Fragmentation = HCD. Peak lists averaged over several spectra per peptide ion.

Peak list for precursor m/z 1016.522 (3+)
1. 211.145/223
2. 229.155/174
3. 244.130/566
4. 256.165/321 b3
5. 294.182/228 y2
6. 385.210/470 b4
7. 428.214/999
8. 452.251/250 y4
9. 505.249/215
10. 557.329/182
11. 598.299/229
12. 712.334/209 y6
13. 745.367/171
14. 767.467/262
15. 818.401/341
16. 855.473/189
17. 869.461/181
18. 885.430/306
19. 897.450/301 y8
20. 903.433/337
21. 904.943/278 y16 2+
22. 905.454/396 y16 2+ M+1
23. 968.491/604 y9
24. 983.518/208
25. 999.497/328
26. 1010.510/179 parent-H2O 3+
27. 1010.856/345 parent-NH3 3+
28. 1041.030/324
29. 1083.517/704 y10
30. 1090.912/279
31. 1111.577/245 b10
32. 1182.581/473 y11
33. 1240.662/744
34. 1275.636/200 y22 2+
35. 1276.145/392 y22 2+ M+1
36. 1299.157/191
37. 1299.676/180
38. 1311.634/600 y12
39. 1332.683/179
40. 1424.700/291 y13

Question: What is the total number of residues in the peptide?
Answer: Number of residues: 27.

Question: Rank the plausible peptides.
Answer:
* AALELAEQREKPTWLEVDAGKMEGTFK [very high, 99%]

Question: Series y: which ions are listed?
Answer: y2, y4, y6, y8, y9, y10, y11, y12, y13, y16 and y22.